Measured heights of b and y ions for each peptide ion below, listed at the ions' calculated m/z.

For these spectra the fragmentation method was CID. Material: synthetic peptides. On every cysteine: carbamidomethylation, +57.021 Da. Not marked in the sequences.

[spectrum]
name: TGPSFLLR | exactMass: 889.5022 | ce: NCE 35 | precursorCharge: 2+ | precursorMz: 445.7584
ProductMz	rel. int.	label
159.0764	19	b2
175.1190	13	y1
256.1292	5	b3
288.2030	25	y2
343.1612	14	b4
366.7238	999	y6²⁺
395.2345	46	y7²⁺
401.2871	49	y3
490.2296	16	b5
548.3555	53	y4
603.3137	11	b6
635.3875	27	y5
716.3978	10	b7
732.4403	79	y6
789.4617	14	y7

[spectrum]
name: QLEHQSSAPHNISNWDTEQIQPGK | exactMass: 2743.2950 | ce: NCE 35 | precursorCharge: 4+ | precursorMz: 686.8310
ProductMz	rel. int.	label
204.1343	7	y2
242.1499	5	b2
301.1870	304	y3
335.6978	10	y6²⁺
362.1747	1	b6²⁺
371.1925	4	b3
400.2191	8	y7²⁺
405.6907	1	b7²⁺
410.5268	1	b11³⁺
429.2456	65	y4
448.2215	3	b12³⁺
450.7429	29	y8²⁺
508.2514	9	b4
508.2564	9	y9²⁺
515.2465	4	b14³⁺
542.3297	72	y5
558.2651	3	b10²⁺
577.2729	13	b15³⁺
601.2960	5	y10²⁺
615.2865	26	b11²⁺
615.6152	26	b16³⁺
649.2978	96	b17³⁺
670.3882	80	y6
674.6607	28	y18³⁺
692.3120	14	b18³⁺
715.3445	14	b13²⁺
723.3420	16	b6
734.9982	178	b19³⁺
758.3755	1	y13²⁺
772.6928	613	b20³⁺
799.4308	46	y7
810.3741	75	b7
815.3790	999	b21³⁺
815.3970	999	y14²⁺
847.7300	8	b22³⁺
865.4057	62	b15²⁺
866.7371	31	b23³⁺
872.7527	2	y23³⁺
881.4112	2	b8
900.4785	39	y8
922.9192	109	b16²⁺
932.4528	3	y16²⁺
973.4430	46	b17²⁺
978.4639	1	b9
1015.5055	21	y9
1037.9644	59	b18²⁺
1101.9935	176	b19²⁺
1115.5228	1	b10
1158.5356	9	b20²⁺
1222.5649	1	b21²⁺
1402.6598	1	y12

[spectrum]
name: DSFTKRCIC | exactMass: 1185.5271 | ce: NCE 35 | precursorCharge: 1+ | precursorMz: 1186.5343
ProductMz	rel. int.	label
350.1347	1	b3
451.1823	7	b4
452.1632	2	y3
579.2773	2	b5
608.2643	27	y4
735.3784	38	b6
736.3593	31	y5
837.4070	12	y6
895.4091	43	b7
984.4753	19	y7
1008.4931	149	b8
1071.5074	999	y8

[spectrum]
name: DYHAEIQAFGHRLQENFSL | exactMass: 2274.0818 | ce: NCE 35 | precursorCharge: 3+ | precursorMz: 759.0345
ProductMz	rel. int.	label
219.1339	14	y2
244.1004	4	b4²⁺
279.0975	6	b2
365.1638	3	b6²⁺
366.2024	16	y3
416.1565	95	b3
429.1931	9	b7²⁺
464.7116	9	b8²⁺
480.2453	13	y4
487.1936	34	b4
566.7565	10	b10²⁺
572.2989	26	y9²⁺
600.8096	23	y10²⁺
609.2878	25	y5
616.2361	33	b5
635.2860	49	b11²⁺
674.3439	43	y11²⁺
709.8624	999	y12²⁺
713.3365	75	b12²⁺
729.3203	43	b6
737.3464	32	y6
769.8786	65	b13²⁺
773.8917	15	y13²⁺
830.4337	61	y14²⁺
833.9079	232	b14²⁺
850.4305	27	y7
857.3788	48	b7
894.9550	150	y15²⁺
898.4291	228	b15²⁺
928.4159	62	b8
930.4736	456	y16²⁺
955.4506	390	b16²⁺
999.0031	159	y17²⁺
1006.5316	65	y8
1028.9849	422	b17²⁺
1072.5009	168	b18²⁺
1075.4844	24	b9
1080.5347	3	y18²⁺
1132.5059	19	b10
1143.5906	16	y9
1200.6119	31	y10
1269.5647	6	b11
1347.6804	7	y11
1418.7175	4	y12
1425.6658	2	b12
1538.7499	2	b13
1546.7761	1	y13

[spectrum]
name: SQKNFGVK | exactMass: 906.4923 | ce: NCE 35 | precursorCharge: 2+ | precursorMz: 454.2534
ProductMz	rel. int.	label
147.1128	89	y1
216.0979	287	b2
225.6392	2	y4²⁺
229.6215	5	b4²⁺
246.1812	25	y2
303.1557	69	b5²⁺
303.2027	69	y3
331.6665	10	b6²⁺
344.1928	29	b3
346.7081	78	y6²⁺
381.2007	20	b7²⁺
410.7374	67	y7²⁺
450.2711	22	y4
458.2358	8	b4
564.3140	423	y5
605.3042	33	b5
662.3256	35	b6
692.4090	999	y6
761.3940	168	b7
820.4676	3	y7

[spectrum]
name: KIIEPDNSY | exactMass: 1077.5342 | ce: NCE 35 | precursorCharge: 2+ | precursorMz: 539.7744
ProductMz	rel. int.	label
182.0812	137	y1
242.1863	16	b2
269.1132	66	y2
355.2704	433	b3
383.1561	9	y3
405.7214	2	b7²⁺
449.2375	116	b8²⁺
484.3130	973	b4
498.1831	7	y4
581.3657	11	b5
595.2358	999	y5
696.3926	29	b6
724.2784	541	y6
810.4356	135	b7
837.3625	46	y7
897.4677	481	b8

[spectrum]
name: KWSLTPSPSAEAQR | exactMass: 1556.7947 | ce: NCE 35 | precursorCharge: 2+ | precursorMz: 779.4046
ProductMz	rel. int.	label
303.1775	2	y2
315.1815	22	b2
374.2146	37	y3
379.6932	2	y7²⁺
400.7187	2	b7²⁺
402.2136	7	b3
423.2092	2	y8²⁺
449.2451	5	b8²⁺
471.7356	14	y9²⁺
503.2572	18	y4
515.2977	38	b4
522.2595	12	y10²⁺
574.2944	6	y5
578.8015	3	y11²⁺
592.8010	6	b11²⁺
616.3453	147	b5
628.3195	2	b12²⁺
661.3264	7	y6
692.3488	1	b13²⁺
713.3981	7	b6
715.3572	92	y13²⁺
758.3792	69	y7
800.4301	18	b7
845.4112	29	y8
897.4828	1	b8
942.4639	999	y9
984.5149	5	b9
1043.5116	246	y10
1055.5520	8	b10
1156.5957	70	y11
1184.5946	39	b11
1243.6277	182	y12
1255.6317	5	b12
1383.6903	10	b13
1429.7070	41	y13

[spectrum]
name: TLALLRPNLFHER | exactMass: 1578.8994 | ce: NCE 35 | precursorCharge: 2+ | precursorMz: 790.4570
ProductMz	rel. int.	label
286.1761	132	b3
304.1616	43	y2
383.2527	19	b7²⁺
399.2602	85	b4
408.2116	12	y6²⁺
440.2742	17	b8²⁺
441.2205	68	y3
456.7379	30	y7²⁺
512.3442	47	b5
534.7885	46	y8²⁺
570.3504	40	b10²⁺
588.2889	112	y4
591.3306	56	y9²⁺
638.8799	180	b11²⁺
647.8726	51	y10²⁺
668.4454	317	b6
683.3911	83	y11²⁺
701.3729	102	y5
703.4012	262	b12²⁺
739.9332	114	y12²⁺
815.4158	31	y6
879.5411	82	b8
912.4686	999	y7
992.6251	153	b9
1068.5697	38	y8
1139.6935	335	b10
1181.6538	14	y9
1276.7524	131	b11
1294.7379	18	y10
1405.7950	488	b12
1478.8590	1	y12

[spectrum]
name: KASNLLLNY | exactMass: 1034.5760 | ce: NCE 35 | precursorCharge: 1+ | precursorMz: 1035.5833
ProductMz	rel. int.	label
296.1241	11	y2
401.2143	30	b4
409.2082	23	y3
514.2984	155	b5
522.2922	16	y4
627.3824	426	b6
635.3763	20	y5
740.4665	999	b7
749.4192	18	y6
836.4512	119	y7
854.5094	627	b8
907.4883	32	y8

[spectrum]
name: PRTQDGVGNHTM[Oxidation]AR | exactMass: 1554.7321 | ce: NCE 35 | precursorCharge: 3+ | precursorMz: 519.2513
ProductMz	rel. int.	label
175.1190	71	y1
246.1561	53	y2
254.1611	107	b2
328.1616	44	b6²⁺
393.1915	260	y3
401.6849	142	y7²⁺
406.2065	24	b8²⁺
451.2191	81	y8²⁺
463.2279	255	b9²⁺
483.2674	44	b4
494.2391	339	y4
531.7574	85	b10²⁺
582.2812	130	b11²⁺
598.2944	999	b5
631.2980	250	y5
651.7964	93	y12²⁺
655.3158	268	b6
655.7990	130	b12²⁺
691.3175	181	b13²⁺
754.3842	231	b7
802.3624	115	y7
811.4057	143	b8
901.4308	18	y8
925.4486	238	b9